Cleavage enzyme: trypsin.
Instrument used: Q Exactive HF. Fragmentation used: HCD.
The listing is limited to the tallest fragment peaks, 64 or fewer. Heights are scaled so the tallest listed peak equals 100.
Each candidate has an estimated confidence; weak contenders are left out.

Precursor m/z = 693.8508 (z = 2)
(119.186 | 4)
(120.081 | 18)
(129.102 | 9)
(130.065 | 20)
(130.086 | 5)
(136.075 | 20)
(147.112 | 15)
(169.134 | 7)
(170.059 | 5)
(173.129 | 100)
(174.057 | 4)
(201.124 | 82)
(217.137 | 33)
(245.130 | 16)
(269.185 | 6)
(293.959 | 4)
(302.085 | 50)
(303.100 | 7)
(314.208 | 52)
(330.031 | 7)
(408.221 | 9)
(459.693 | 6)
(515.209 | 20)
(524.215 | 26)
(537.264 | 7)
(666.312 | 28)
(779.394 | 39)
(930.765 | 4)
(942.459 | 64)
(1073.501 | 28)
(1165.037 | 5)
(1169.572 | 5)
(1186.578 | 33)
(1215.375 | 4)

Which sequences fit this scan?
SILMYIEENFK - 0.99

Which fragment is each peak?
F immonium at 120.08 | y(1)-H2O+ at 129.10 | y(1)-NH3+ at 130.09 | Y immonium at 136.08 | y(1)+ at 147.11 | a(2)+ at 173.13 | b(2)+ at 201.12 | internal LM-CO at 217.14 | internal LM at 245.13 | b(3)+ at 314.21 | y(3)+ at 408.22 | y(4)+ at 537.26 | y(5)+ at 666.31 | y(6)+ at 779.39 | y(7)+ at 942.46 | y(8)+ at 1073.50 | y(9)-NH3+ at 1169.57 | y(9)+ at 1186.58